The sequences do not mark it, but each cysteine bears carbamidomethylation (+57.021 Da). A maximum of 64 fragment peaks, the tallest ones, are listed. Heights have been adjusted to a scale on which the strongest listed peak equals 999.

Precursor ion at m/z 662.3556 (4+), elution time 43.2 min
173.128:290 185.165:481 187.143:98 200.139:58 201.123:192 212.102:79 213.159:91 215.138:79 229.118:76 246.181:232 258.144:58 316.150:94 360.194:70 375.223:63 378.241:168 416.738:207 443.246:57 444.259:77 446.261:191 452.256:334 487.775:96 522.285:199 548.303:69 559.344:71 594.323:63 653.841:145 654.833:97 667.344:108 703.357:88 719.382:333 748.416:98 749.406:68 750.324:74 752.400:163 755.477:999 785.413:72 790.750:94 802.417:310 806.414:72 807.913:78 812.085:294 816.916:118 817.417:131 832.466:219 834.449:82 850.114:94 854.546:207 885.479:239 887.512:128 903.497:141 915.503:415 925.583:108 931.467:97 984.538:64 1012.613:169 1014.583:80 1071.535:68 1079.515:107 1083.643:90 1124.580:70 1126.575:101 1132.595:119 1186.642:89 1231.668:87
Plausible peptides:
#1 VINDRFGIVEGLM[Oxidation]TTVHSLTATQK	toss-up
#2 VINDRFGIVEGLM[Oxidation]TTVHSITATQK	toss-up
Observed mass: 2645.393 Da
Fragment ions (first sequence): a2 = 185.165, b8 = 915.503, b7 = 802.417, y22+++ = 812.085, y8 = 885.479, y14++ = 752.400, y15++ iso1 = 817.417, a8 = 887.512, y15++ = 816.916, y12++ = 667.344, b10-NH3 = 1126.575, y7 = 748.416, b2 = 213.159, y11 = 1186.642, b9 = 1014.583, y15-H2O++ = 807.913, y5 = 548.303, y9 = 984.538, y2-NH3 = 258.144, y8++ = 443.246

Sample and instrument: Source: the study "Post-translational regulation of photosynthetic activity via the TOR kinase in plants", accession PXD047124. Derived from Nicotiana benthamiana. Enzyme: trypsin. Spectra from Q Exactive, fragmentation method HCD.